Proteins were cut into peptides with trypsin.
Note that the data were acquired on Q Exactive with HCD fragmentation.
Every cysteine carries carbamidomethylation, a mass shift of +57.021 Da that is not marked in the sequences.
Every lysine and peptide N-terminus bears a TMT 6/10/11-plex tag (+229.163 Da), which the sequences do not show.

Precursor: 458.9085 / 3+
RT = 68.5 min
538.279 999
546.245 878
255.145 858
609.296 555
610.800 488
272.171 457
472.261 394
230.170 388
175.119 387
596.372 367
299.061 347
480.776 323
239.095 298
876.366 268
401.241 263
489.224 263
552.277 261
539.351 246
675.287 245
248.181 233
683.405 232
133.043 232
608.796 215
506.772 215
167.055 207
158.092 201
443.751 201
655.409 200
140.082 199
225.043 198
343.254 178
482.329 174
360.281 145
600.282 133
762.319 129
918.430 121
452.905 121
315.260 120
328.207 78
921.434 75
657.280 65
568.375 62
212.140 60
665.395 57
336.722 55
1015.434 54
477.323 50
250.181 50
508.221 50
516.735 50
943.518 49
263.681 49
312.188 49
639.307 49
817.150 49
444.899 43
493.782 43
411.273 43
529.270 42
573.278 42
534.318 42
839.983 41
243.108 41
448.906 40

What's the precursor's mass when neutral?
From (m/z − 1.00728) × 3 we get 1373.704 Da.

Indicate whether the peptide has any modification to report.
No modifications to list.

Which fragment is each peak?
175.119 [y1 +R], 272.171 [y2 +P], 489.224 [y4 +GC], 546.245 [y5 +G], 675.287 [y6 +E], 762.319 [y7 +S], 876.366 [y9 +GG], 516.735 [y10^2 +R], 343.254 [b1 +I], 250.181 [b2^2 +R], 443.751 [b7^2], 943.518 [b8 +G], 472.261 [b8^2], 552.277 [b9^2 +C], 158.092 [y1-NH3], 255.145 [y2-NH3], 657.280 [y6-H2O], 1015.434 [y10-NH3], 508.221 [y10-NH3^2], 482.329 [b2-NH3], 539.351 [b3-NH3], 596.372 [b4-NH3], 683.405 [b5-NH3], 315.260 [a1], 452.905 [prec-H2O^3], 133.043 [immonium C(cam)], 230.170 [whole tag]

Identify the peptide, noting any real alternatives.
IRGGSEGGCPR
Probability correct: 0.99

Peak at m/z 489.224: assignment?
The peak at m/z 489.224 is y4: the last 4 residues (GCPR), charge 1+.